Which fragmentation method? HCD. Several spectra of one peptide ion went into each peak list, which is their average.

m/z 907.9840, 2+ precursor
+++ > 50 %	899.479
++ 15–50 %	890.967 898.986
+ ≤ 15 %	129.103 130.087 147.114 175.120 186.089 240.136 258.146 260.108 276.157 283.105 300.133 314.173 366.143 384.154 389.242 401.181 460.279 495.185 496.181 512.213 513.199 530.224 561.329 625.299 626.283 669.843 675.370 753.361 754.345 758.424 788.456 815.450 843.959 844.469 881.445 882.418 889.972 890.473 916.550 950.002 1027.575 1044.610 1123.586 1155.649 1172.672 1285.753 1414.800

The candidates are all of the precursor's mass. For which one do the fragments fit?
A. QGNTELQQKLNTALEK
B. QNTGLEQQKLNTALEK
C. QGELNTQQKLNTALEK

QGNTELQQKLNTALEK (A). Matched b and y ions per candidate: 19 for A, 13 for B and 13 for C.

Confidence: high, 99%
Peak labels:
* 129.103 = y(1)-H2O
* 130.087 = y(1)-NH3
* 147.114 = y(1)
* 186.089 = b(2)
* 258.146 = y(2)-H2O
* 276.157 = y(2)
* 283.105 = b(3)-NH3
* 300.133 = b(3)
* 314.173 = internal-ALE
* 384.154 = b(4)-NH3
* 389.242 = y(3)
* 401.181 = b(4)
* 460.279 = y(4)
* 512.213 = b(5)-H2O
* 513.199 = b(5)-NH3
* 530.224 = b(5)
* 561.329 = y(5)
* 625.299 = b(6)-H2O
* 626.283 = b(6)-NH3
* 669.843 = b(12)-NH3²⁺
* 675.370 = y(6)
* 753.361 = b(7)-H2O
* 754.345 = b(7)-NH3
* 758.424 = y(13)²⁺
* 788.456 = y(7)
* 815.450 = y(14)²⁺
* 843.959 = y(15)²⁺
* 844.469 = y(15)²⁺ isotope
* 898.986 = parent-H2O²⁺
* 899.479 = parent-NH3²⁺
* 916.550 = y(8)
* 1044.610 = y(9)
* 1123.586 = b(10)-NH3
* 1155.649 = y(10)-NH3
* 1172.672 = y(10)
* 1285.753 = y(11)
* 1414.800 = y(12)